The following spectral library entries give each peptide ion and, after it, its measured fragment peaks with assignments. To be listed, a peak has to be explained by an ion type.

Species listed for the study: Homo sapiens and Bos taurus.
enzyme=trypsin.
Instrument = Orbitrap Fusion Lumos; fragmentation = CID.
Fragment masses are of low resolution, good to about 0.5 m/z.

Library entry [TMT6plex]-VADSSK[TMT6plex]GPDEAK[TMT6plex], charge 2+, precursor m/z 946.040
359.30 26 y1-NH3
376.25 23 y1
447.29 20 y2
515.30 36 b3
576.34 49 y3
602.33 34 b4
658.33 69 b9^2
688.87 54 y9^2
689.37 43 b5
771.41 100 y5-NH3
788.40 28 y5
845.44 28 y6
846.39 15 y6 isotope
1046.49 15 b6
1103.55 14 b7
1315.62 46 b9
1316.59 30 b9 isotope
1376.70 41 y9
1377.67 22 y9 isotope
P(correct): 0.99

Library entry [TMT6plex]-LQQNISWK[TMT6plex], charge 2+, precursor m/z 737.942
315.20 26 a1
343.21 44 b1
376.24 56 y1
471.29 53 b2
472.23 21 b2 isotope
562.30 37 y2
599.35 43 b3
649.35 100 y3
650.34 32 y3 isotope
685.33 20 a4
713.36 52 b4
714.41 26 b4 isotope
728.85 40 parent-H2O^2
798.42 32 a5
826.45 59 b5
876.43 50 y5
913.45 51 b6
1004.48 51 y6
1081.50 23 b7-H2O
1099.55 38 b7
1115.57 22 y7-NH3
1132.56 48 y7
1133.55 33 y7 isotope
P(correct): 0.99

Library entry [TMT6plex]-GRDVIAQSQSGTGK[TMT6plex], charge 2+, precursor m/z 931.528
376.26 49 y1
433.30 43 y2
534.36 29 y3
541.29 37 b3-NH3
558.32 94 b3
559.29 31 b3 isotope
591.39 35 y4
657.37 36 b4
678.36 50 y5
742.44 29 a5
753.41 32 b5-NH3
770.46 41 b5
841.49 48 b6
893.41 83 y7
894.46 39 y7 isotope
969.50 46 b7
1092.49 71 y9
1093.49 61 y9 isotope
1304.63 100 y11
1305.66 87 y11 isotope
P(correct): 0.99